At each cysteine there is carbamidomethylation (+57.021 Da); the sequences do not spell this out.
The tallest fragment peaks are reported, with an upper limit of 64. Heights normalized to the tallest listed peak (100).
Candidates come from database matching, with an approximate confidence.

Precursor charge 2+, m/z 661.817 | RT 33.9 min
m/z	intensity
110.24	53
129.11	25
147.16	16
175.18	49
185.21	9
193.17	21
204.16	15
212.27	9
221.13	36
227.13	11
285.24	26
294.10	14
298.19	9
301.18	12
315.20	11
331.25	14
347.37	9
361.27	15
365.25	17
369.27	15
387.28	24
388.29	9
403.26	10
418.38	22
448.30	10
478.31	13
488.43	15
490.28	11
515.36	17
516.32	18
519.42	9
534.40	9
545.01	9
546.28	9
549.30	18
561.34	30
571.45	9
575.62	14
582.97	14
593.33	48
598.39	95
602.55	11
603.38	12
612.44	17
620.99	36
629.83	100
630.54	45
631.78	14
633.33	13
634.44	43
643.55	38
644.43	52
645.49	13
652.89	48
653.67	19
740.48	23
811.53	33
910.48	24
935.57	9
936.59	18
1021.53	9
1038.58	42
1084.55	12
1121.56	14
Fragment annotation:
y1	175.18
b2	285.24
y3	361.27
y4	490.28
y10++	593.33
y5	603.38
p-H2O++	652.89
y6	740.48
y7	811.53
y8	910.48
y9-NH3	1021.53
y9	1038.58
Proposed peptide: HM[+15.9949]QVAHLEADR
Match confidence: near certain, 99%
Molecular formula: C54H87N19O18S
Calculated monoisotopic mass: 1321.6197 Da
Bonds covered: 9 of 10
Precursor neutral mass: 1321.619 Da
Order not fixed by the main ion series: A9-D10

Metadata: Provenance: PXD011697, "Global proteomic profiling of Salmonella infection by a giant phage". The sample material stems from Salmonella phage SPN3US. Digested with trypsin. What were the spectra measured on? Orbitrap Fusion Lumos. Fragment masses are of low resolution, good to about 0.5 m/z.